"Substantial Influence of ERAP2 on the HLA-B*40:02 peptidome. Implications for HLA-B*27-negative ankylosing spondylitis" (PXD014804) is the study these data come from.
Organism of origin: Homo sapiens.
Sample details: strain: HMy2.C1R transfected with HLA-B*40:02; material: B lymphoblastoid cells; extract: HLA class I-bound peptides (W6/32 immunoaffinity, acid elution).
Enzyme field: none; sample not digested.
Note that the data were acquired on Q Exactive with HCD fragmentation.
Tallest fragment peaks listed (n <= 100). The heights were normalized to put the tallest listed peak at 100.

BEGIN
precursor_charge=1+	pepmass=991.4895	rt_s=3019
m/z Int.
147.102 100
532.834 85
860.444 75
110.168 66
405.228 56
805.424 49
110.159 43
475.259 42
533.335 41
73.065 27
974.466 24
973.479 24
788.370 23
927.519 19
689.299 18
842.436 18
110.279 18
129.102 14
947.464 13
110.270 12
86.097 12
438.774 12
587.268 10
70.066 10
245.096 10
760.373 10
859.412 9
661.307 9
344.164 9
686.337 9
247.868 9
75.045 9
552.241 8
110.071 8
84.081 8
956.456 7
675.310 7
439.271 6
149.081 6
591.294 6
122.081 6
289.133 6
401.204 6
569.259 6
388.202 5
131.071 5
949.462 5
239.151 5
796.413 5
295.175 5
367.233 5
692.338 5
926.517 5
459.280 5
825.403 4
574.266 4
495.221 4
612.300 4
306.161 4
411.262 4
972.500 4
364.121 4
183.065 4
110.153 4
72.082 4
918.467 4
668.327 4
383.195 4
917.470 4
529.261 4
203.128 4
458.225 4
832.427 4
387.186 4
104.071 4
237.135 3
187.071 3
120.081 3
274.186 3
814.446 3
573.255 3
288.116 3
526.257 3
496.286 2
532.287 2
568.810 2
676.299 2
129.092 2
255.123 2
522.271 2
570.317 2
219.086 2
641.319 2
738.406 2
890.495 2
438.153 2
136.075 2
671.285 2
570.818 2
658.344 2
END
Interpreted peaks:
imm V 72.082
imm L/I 86.097
b2 187.071
y2 306.161
b4-H2O 383.195
TGEV internal 387.186
b4 401.204
y3 405.228
b5 458.225
b6-H2O 569.259
y5-NH3 574.266
b6 587.268
y5 591.294
a7 658.344
b7-H2O 668.327
y6-NH3 675.310
b7 686.337
y6 692.338
y7 805.424
a8 814.446
b8-NH3 825.403
b8 842.436
precursor-H2O 973.479
precursor-NH3 974.466
Proposed peptide: GEITGEVRM, 65%; else GELTGEVRM, 30%
Neutral mass: 990.482 Da